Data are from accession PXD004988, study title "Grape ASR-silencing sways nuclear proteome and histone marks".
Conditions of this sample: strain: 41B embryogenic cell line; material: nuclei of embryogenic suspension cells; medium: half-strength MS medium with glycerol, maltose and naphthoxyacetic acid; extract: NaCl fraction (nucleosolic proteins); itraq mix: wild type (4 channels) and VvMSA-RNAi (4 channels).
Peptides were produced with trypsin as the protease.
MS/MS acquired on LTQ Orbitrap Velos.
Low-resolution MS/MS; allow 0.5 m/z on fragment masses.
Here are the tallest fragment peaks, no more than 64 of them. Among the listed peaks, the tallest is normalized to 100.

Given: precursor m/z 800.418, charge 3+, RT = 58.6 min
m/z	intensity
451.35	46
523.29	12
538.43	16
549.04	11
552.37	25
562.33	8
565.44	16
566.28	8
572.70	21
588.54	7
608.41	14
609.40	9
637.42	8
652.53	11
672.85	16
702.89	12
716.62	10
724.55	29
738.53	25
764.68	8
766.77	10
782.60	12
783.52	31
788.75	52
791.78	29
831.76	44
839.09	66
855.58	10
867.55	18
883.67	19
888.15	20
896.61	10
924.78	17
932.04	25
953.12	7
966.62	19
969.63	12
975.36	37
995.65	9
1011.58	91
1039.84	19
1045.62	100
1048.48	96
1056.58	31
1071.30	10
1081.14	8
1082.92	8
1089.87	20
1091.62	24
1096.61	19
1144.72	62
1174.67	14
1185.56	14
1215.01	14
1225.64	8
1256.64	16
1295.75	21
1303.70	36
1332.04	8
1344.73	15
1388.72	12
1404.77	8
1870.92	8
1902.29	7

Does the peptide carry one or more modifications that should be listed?
Yes, namely an iTRAQ 8-plex tag on the N-terminus and an iTRAQ 8-plex tag on K15.

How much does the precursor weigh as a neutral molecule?
Mass (neutral) 2398.232 Da, computed as (m/z − 1.00728) × 3.

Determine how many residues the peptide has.
Peptide length = 15 residues.

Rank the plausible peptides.
(+304.21)-NFAFVQYETQEDATK(+304.21)
Reliability: 99%
Next best: none close

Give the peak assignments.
[(1011.58, "b_6"), (451.35, "y_1"), (831.76, "b_11²⁺"), (975.36, "b_14²⁺"), (1303.70, "b_8"), (738.53, "y_4"), (552.37, "y_2"), (1096.61, "y_7"), (883.67, "b_5"), (867.55, "y_5"), (924.78, "b_13²⁺"), (538.43, "a_2"), (1174.67, "b_7"), (702.89, "b_9²⁺"), (1388.72, "y_9"), (652.53, "b_8²⁺"), (549.04, "y_7²⁺"), (855.58, "a_5"), (766.77, "b_10²⁺"), (995.65, "y_6"), (637.42, "b_3"), (1404.77, "b_9"), (1225.64, "y_8")]